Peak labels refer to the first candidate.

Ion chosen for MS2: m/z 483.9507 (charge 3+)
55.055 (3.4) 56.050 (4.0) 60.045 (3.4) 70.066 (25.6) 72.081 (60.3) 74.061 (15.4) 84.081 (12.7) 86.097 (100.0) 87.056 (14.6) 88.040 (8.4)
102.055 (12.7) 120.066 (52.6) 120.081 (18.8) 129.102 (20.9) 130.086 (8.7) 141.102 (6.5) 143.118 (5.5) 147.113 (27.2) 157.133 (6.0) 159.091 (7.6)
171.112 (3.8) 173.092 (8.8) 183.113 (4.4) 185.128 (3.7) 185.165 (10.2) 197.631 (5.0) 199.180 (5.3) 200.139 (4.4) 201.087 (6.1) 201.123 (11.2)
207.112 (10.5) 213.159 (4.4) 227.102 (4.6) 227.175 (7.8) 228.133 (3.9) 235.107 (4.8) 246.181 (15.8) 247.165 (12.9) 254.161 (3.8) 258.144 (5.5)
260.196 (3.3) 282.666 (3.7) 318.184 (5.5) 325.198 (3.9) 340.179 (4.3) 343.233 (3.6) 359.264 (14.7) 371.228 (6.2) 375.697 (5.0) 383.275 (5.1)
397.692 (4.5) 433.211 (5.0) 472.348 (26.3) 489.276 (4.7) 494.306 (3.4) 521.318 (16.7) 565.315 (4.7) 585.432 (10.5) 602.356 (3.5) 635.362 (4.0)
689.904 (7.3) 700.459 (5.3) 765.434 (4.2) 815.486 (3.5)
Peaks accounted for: 147.113 [y1 +K], 74.061 [y1++], 246.181 [y2 +V], 359.264 [y3 +L], 472.348 [y4 +L], 585.432 [y5 +I], 700.459 [y6 +D], 815.486 [y7 +D], 689.904 [y12++], 325.198 [b3 +APR], 521.318 [b5 +PV], 635.362 [b6 +N], 318.184 [b6++], 375.697 [b7++ +D], 433.211 [b8++ +D], 129.102 [y1-H2O], 130.086 [y1-NH3], 141.102 [a2], 185.165 [LV-CO internal], 199.180 [IL-CO internal], 213.159 [LV internal], 227.175 [IL internal], 254.161 [PR internal], 70.066 [immonium P], 72.081 [immonium V], 84.081 [immonium K-NH3], 86.097 [immonium L/I], 87.056 [immonium N], 88.040 [immonium D]
Leading candidate: APRPVNDDILLVK (near certain, 99%)
PTMs: none
Formula: C65H112N18O19
Monoisotopic mass: 1448.8351 Da
Share of listed intensity explained: 64%
Cleavages seen: 10 of 12
Precursor neutral mass: 1448.830 Da

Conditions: In terms of species, the sample is from Cryptococcus neoformans VNI. Recorded for this sample: strain: clinical isolate 2807 (VNI); material: cytoplasmic protein extract of yeast cells; medium: minimal medium. Enzyme used for proteolysis: trypsin. Measured on Q Exactive HF.